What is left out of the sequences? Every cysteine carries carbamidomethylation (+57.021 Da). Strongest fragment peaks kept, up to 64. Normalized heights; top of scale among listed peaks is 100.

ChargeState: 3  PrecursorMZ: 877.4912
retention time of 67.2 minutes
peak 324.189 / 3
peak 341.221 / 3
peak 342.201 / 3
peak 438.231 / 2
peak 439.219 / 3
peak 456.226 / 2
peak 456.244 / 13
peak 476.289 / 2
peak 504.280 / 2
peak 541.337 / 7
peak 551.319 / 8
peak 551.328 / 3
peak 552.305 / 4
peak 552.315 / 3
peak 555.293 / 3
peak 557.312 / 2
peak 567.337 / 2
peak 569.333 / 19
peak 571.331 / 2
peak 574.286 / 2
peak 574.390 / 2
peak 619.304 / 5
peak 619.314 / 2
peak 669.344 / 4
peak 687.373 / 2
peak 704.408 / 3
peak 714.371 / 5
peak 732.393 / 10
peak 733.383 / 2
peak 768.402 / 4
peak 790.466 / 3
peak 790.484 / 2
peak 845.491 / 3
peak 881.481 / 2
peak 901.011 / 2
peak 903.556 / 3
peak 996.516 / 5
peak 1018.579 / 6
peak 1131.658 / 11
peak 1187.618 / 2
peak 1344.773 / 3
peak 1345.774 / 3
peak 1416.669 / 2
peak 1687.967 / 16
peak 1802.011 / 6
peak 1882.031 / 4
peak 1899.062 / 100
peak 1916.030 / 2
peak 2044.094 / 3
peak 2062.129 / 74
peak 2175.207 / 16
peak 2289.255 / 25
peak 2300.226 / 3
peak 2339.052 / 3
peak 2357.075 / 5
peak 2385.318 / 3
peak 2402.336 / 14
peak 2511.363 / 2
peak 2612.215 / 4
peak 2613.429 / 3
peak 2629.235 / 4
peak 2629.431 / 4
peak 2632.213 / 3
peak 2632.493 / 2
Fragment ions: 324.189: b3-H2O, 341.221: INL internal, 342.201: b3, 438.231: b4-H2O, 439.219: b4-NH3, 456.226: PNPF internal, 456.244: b4, 504.280: INLY internal, 541.337: a5, 551.319: b5-H2O, 552.305: b5-NH3, 555.293: PNPFV internal, 557.312: PFVNV internal, 569.333: b5, 574.390: y5, 732.393: b6, 790.466: y7, 903.556: y8, 1018.579: y9, 1131.658: y10, 1187.618: b10, 1344.773: y12, 1345.774: y12 isotope, 1687.967: y15, 1802.011: y16, 1882.031: y17-NH3, 1899.062: y17, 2044.094: y18-H2O, 2062.129: y18, 2175.207: y19, 2289.255: y20, 2385.318: y21-NH3, 2402.336: y21
Ranked matches:
- EVINLYPNPFVNVIN(+0.98)ITDISKVK	0.99
PTMs: deamidation on N15 | Formula: C122H196N28O36 | Calculated mass: 2629.4367 Da | Precursor error: +5.7 ppm | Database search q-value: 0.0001 | From protein: T9SS C-terminal target domain-containing protein (D1632_13480, A0A3M7L7M7) | Protein positions: 840-862

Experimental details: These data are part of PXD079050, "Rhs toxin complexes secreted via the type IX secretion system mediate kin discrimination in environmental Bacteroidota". Biological source: Chryseobacterium nematophagum. Sample conditions: material: culture supernatant (secreted proteins); genotype: wild type; time: overnight culture; extract: TCA precipitation. For digestion, trypsin was used. The experiment used timsTOF HT as its mass spectrometer.